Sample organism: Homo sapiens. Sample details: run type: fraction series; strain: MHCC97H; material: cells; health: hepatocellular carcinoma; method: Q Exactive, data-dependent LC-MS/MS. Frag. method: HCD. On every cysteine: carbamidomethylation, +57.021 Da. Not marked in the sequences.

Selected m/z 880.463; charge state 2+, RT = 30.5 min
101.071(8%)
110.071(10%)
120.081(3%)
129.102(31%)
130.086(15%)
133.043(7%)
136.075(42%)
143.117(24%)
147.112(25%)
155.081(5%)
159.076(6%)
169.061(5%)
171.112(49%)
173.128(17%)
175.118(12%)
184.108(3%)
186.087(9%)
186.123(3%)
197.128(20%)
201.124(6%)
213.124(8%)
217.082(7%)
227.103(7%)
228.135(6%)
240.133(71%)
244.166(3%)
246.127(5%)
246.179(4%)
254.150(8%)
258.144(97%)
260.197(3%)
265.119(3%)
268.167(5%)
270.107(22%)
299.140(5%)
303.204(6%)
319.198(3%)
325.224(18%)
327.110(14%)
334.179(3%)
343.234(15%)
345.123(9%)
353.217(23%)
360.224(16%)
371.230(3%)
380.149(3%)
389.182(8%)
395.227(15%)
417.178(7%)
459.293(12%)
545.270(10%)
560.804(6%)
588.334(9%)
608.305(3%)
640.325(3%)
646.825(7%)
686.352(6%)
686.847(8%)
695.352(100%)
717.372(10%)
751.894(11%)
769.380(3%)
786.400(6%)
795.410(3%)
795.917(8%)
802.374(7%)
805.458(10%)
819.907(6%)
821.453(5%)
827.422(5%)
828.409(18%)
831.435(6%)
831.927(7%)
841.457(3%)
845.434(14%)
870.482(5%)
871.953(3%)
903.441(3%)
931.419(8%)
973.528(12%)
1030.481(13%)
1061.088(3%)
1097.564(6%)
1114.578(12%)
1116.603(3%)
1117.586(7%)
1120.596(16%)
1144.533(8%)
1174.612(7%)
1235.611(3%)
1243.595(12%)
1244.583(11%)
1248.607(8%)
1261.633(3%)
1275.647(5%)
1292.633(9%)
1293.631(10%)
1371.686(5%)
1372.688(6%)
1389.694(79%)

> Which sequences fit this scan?
VASLPGDFKQEEVGGVK
Probability correct: 99%

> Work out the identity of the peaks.
147.112: y1 +K, 246.179: y2 +V, 303.204: y3 +G, 360.224: y4 +G, 459.293: y5 +V, 588.334: y6 +E, 717.372: y7 +E, 845.434: y8 +Q, 973.528: y9 +K, 1120.596: y10 +F, 560.804: y10++, 1235.611: y11 +D, 1292.633: y12 +G, 646.825: y12++, 1389.694: y13 +P, 695.352: y13++, 751.894: y14++ +L, 795.410: y15++ +S, 171.112: b2 +VA, 258.144: b3 +S, 371.230: b4 +L, 640.325: b7 +PGD, 129.102: y1-H2O, 130.086: y1-NH3, 827.422: y8-H2O, 828.409: y8-NH3, 1371.686: y13-H2O, 686.352: y13-H2O++, 786.400: y15-H2O++, 240.133: b3-H2O, 353.217: b4-H2O, 769.380: b8-H2O, 143.117: a2, 343.234: a4, 871.953: precursor-NH3++, 155.081: int. PG, 159.076: int. AS, 173.128: int. SL-CO, 201.124: int. SL, 268.167: int. LPG, 270.107: int. PGD, 417.178: int. PGDF, 545.270: int. PGDFK, 101.071: imm. Q, 120.081: imm. F, 1293.631: y12 M+1, 1372.688: y13-H2O M+1

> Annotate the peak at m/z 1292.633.
What appears at m/z 1292.633 is y12, namely the last 12 residues (GDFKQEEVGGVK), charge 1+.

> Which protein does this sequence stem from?
Retinoic acid-induced protein 1 (RAI1, Q7Z5J4), residues 803 to 819.